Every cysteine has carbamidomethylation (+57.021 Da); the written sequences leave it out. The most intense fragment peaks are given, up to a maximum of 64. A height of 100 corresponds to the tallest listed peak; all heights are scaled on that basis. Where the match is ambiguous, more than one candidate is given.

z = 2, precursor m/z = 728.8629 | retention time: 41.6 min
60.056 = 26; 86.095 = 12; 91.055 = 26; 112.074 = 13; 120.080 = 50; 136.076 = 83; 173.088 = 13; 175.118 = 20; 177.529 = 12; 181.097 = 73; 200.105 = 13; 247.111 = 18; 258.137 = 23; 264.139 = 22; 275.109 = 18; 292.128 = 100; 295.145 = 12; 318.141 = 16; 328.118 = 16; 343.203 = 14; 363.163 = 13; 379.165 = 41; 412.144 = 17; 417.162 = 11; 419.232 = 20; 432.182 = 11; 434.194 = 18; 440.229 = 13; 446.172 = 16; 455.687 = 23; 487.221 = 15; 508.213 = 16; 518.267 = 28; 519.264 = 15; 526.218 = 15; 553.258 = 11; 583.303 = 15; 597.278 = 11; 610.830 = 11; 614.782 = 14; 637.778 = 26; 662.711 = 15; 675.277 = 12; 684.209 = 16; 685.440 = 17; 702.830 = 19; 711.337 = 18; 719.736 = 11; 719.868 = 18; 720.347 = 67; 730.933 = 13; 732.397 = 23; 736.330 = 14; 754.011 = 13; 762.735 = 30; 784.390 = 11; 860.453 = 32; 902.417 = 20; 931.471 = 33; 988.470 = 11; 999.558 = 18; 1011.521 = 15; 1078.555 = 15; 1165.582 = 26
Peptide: YQSFAQTLQQSR (99%)
Formula: C63H97N19O21
Theoretical neutral mass: 1455.7106 Da
Backbone bonds with an ion: 6 of 11
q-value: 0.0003
Protein: Cell division cycle protein 48-like protein (L484_014570, W9RIC2)
Residues: 768-779
Measured neutral mass: 1455.711 Da
Peak annotations:
60.056 = 26 <unknown>; 86.095 = 12 <imm L/I>; 91.055 = 26 <unknown>; 112.074 = 13 <unknown>; 120.080 = 50 <imm F>; 136.076 = 83 <imm Y>; 173.088 = 13 <unknown>; 175.118 = 20 <y1>; 177.529 = 12 <unknown>; 181.097 = 73 <unknown>; 200.105 = 13 <unknown>; 247.111 = 18 <unknown>; 258.137 = 23 <unknown>; 264.139 = 22 <a2>; 275.109 = 18 <unknown>; 292.128 = 100 <b2>; 295.145 = 12 <unknown>; 318.141 = 16 <unknown>; 328.118 = 16 <unknown>; 343.203 = 14 <unknown>; 363.163 = 13 <internal QSF>; 379.165 = 41 <b3>; 412.144 = 17 <unknown>; 417.162 = 11 <unknown>; 419.232 = 20 <unknown>; 432.182 = 11 <unknown>; 434.194 = 18 <unknown>; 440.229 = 13 <unknown>; 446.172 = 16 <unknown>; 455.687 = 23 <unknown>; 487.221 = 15 <unknown>; 508.213 = 16 <b4-H2O>; 518.267 = 28 <y4>; 519.264 = 15 <unknown>; 526.218 = 15 <unknown>; 553.258 = 11 <unknown>; 583.303 = 15 <y10 2+>; 597.278 = 11 <b5>; 610.830 = 11 <unknown>; 614.782 = 14 <unknown>; 637.778 = 26 <unknown>; 662.711 = 15 <unknown>; 675.277 = 12 <unknown>; 684.209 = 16 <unknown>; 685.440 = 17 <unknown>; 702.830 = 19 <unknown>; 711.337 = 18 <unknown>; 719.736 = 11 <unknown>; 719.868 = 18 <precursor-H2O 2+>; 720.347 = 67 <precursor-NH3 2+>; 730.933 = 13 <unknown>; 732.397 = 23 <y6>; 736.330 = 14 <unknown>; 754.011 = 13 <unknown>; 762.735 = 30 <unknown>; 784.390 = 11 <unknown>; 860.453 = 32 <y7>; 902.417 = 20 <unknown>; 931.471 = 33 <unknown>; 988.470 = 11 <unknown>; 999.558 = 18 <unknown>; 1011.521 = 15 <unknown>; 1078.555 = 15 <y9>; 1165.582 = 26 <y10>

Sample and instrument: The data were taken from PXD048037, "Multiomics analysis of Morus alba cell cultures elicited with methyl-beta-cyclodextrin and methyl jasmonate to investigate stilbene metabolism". The sample derives from Morus alba. The sample: material: suspension culture cells; extract: total protein, phenol extraction, tryptic digest. The proteins were cleaved with trypsin. Fragmentation by CID; spectra measured on 6550 iFunnel Q-TOF LC/MS.